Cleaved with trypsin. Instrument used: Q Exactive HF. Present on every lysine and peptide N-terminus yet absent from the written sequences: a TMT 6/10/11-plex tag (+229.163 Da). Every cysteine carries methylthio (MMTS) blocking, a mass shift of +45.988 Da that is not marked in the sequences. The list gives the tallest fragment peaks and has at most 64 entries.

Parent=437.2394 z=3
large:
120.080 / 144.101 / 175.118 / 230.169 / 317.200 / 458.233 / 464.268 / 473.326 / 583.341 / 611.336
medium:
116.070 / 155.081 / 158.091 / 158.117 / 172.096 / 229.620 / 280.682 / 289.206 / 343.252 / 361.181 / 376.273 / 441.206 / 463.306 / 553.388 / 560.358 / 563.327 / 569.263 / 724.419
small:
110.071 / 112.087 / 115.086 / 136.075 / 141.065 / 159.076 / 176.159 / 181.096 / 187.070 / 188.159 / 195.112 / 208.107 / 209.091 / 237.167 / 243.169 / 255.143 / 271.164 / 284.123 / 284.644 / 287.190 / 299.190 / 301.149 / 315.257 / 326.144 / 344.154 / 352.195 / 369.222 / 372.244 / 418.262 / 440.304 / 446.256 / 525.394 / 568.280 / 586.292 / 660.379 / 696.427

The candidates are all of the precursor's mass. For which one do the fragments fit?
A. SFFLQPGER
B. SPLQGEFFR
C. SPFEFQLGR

Selected: A, SFFLQPGER.

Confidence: secure
Fragment ions: 175.118 y1 | 361.181 y3 | 181.096 y3++ | 458.233 y4 | 229.620 y4++ | 586.292 y5 | 317.200 b1 | 464.268 b2 | 611.336 b3 | 724.419 b4 | 158.091 y1-NH3 | 344.154 y3-NH3 | 441.206 y4-NH3 | 568.280 y5-H2O | 569.263 y5-NH3 | 284.644 y5-H2O++ | 446.256 b2-H2O | 289.206 a1 | 583.341 a3 | 696.427 a4 | 155.081 int(PG) | 159.076 int(GE-CO) | 187.070 int(GE) | 284.123 int(PGE) | 112.087 immonium R-NH3 | 120.080 immonium F | 230.169 cleaved tag